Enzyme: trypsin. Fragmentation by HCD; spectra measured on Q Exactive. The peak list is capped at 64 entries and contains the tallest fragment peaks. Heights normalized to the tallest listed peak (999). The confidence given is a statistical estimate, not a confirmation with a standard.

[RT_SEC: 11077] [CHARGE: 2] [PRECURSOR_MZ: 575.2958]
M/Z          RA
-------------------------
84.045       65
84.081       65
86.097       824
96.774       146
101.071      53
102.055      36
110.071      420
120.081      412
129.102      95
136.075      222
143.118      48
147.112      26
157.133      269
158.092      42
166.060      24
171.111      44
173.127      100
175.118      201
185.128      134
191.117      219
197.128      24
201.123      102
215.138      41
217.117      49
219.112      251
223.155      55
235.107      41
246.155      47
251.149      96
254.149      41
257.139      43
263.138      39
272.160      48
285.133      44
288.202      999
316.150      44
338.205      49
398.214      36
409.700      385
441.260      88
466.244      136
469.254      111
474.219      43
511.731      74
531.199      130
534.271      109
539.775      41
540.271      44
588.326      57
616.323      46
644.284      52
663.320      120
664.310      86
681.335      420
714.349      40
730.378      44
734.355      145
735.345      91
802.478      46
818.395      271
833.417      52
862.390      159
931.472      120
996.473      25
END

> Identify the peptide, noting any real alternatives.
1. AFLHFMDLR (secure)

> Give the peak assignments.
  86.097 immonium L/I
  110.071 immonium H
  120.081 immonium F
  158.092 y1-NH3
  175.118 y1
  191.117 a2
  219.112 b2
  223.155 internal-LH-CO
  251.149 internal-LH
  257.139 internal-HF-CO
  285.133 internal-HF
  288.202 y2
  398.214 internal-FLH
  409.700 y6²⁺
  441.260 a4
  466.244 y7²⁺
  469.254 b4
  531.199 internal-HFMD
  534.271 y4
  539.775 y8²⁺
  588.326 a5
  616.323 b5
  663.320 y5-H2O
  664.310 y5-NH3
  681.335 y5
  818.395 y6
  862.390 b7
  931.472 y7

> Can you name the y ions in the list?
y1, y2, y4, y5, y6, y7 and y8.

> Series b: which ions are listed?
b2, b4, b5 and b7.